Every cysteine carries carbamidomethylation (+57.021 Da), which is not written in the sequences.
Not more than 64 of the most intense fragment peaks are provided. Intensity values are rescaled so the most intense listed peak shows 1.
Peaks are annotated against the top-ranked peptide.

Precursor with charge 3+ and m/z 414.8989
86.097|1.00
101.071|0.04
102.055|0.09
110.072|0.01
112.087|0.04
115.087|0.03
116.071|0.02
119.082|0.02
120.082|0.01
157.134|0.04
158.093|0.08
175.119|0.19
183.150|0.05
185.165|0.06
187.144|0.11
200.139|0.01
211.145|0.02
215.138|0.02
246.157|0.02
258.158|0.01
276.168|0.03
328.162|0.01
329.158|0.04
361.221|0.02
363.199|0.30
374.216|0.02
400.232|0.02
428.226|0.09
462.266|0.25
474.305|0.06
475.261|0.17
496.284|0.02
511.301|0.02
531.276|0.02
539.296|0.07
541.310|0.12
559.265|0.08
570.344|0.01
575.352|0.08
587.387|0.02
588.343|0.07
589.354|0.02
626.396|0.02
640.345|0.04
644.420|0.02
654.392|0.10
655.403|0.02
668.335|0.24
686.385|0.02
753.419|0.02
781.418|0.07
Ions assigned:
175.119	y1
276.168	y2
363.199	y3
462.266	y4
575.352	y5
329.158	b3
539.296	b5
668.335	b6
781.418	b7
158.093	y1-NH3
258.158	y2-H2O
686.385	y6-H2O
400.232	y7-H2O^2+
475.261	b9-H2O^2+
511.301	a5
640.345	a6
183.150	internal PL-CO
211.145	internal PL
86.097	immonium L/I
102.055	immonium E
112.087	immonium R-NH3
Proposed sequence: GDRPLEIVSTR [99%]
Theoretical neutral mass: 1241.6728 Da
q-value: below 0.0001

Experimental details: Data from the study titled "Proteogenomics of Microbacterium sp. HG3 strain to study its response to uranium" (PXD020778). Taxonomy: Microbacterium sp. Sample conditions: strain: HG3. Proteins were digested with trypsin. The instrument was Q Exactive HF.